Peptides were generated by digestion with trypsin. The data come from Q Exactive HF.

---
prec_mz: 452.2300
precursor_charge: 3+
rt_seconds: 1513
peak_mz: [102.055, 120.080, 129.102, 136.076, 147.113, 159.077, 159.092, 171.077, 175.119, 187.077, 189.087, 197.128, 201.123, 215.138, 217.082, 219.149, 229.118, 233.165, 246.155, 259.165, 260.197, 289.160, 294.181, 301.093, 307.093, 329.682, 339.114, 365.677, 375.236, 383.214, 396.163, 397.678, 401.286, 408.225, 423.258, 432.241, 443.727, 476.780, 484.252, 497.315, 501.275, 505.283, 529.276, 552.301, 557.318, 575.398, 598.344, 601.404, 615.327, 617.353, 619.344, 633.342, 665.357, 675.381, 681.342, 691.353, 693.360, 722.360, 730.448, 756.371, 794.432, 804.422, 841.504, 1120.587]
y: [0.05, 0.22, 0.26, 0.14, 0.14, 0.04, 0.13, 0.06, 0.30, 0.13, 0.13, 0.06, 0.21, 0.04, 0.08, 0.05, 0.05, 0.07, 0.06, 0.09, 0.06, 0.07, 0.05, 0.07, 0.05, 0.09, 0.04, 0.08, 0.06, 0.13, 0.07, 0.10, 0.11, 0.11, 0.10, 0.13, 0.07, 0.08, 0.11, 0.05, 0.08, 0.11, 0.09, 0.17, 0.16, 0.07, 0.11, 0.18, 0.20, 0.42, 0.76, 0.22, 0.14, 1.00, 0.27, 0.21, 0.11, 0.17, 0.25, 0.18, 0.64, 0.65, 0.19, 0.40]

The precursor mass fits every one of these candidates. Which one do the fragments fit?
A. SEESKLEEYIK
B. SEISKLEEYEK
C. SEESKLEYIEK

A, i.e. SEESKLEEYIK.

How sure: 0.99
Annotated peaks: 794.43 (y6), 1120.59 (y9-H2O), 681.34 (y5), 129.10 (y1-H2O), 552.30 (y4), 136.08 (immonium Y), 147.11 (y1), 189.09 (a2), 505.28 (y8++), 423.26 (y3), 217.08 (b2), 260.20 (y2), 102.06 (immonium E)